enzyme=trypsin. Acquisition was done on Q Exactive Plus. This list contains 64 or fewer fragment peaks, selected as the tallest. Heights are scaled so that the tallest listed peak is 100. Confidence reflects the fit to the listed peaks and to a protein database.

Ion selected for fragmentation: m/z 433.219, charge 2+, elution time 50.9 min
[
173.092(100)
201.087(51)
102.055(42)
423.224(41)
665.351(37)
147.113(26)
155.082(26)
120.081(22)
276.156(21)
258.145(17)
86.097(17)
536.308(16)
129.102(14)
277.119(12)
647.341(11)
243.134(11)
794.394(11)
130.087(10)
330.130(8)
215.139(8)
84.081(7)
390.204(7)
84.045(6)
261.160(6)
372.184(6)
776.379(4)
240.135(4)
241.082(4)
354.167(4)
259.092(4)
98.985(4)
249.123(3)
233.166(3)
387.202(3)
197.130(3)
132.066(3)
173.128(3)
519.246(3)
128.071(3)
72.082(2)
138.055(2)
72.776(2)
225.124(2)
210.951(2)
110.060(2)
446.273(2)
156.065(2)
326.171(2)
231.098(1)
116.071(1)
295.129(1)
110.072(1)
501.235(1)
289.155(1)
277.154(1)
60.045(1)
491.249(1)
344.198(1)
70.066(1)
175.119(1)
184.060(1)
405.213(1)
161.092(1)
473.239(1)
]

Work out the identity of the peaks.
147.11 y1 +K, 276.16 y2 +E, 423.22 y3 +F, 536.31 y4 +I, 665.35 y5 +E, 794.39 y6 +E, 201.09 b2 +AE, 330.13 b3 +E, 129.10 y1-H2O, 130.09 y1-NH3, 258.15 y2-H2O, 405.21 y3-H2O, 647.34 y5-H2O, 776.38 y6-H2O, 173.09 a2, 215.14 int(EI-CO), 225.12 int(EI-H2O), 231.10 int(EE-CO), 233.17 int(IF-CO), 241.08 int(EE-H2O), 243.13 int(EI), 249.12 int(FE-CO), 259.09 int(EE), 261.16 int(IF), 277.12 int(FE), 390.20 int(EIF), 519.25 int(EEIF), 84.05 E-H2O immonium, 84.08 K-NH3 immonium, 86.10 L/I immonium, 102.06 E immonium, 120.08 F immonium

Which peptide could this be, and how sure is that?
AEEIFEK [near certain, 99%]

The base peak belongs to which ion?
Peak at m/z 173.092, assigned a2: the first 2 residues (AE), charge 1+, minus CO.